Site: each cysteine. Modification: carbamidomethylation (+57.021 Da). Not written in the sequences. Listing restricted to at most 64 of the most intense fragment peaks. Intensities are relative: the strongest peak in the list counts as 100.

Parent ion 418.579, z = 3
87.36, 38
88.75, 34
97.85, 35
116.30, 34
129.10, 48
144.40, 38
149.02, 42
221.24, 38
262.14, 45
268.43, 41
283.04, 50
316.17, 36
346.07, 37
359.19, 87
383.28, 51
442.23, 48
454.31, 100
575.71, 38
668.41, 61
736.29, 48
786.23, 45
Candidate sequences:
* RIIAVDINPDK [99%]
Elemental formula: C55H96N16O17 | Theoretical neutral mass: 1252.7139 Da | Bond coverage: 5 of 10 | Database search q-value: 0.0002 | Measured neutral mass: 1252.715 Da
Labelled peaks: 129.10 [y1-H2O], 262.14 [y2], 359.19 [y3], 383.28 [b3], 454.31 [b4], 668.41 [b6]

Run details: Origin (species): Sparus aurata. Label-free shotgun proteomics of gilthead seabream liver to characterise the hepatic stress response. Three separate trials (overcrowding, repeated net handling with air exposure, and hypoxia) each compared a control group with a challenged group in triplicate tanks, with two fish sampled per tank. Digestion was done with trypsin. Mass spectrometer used: Q Exactive.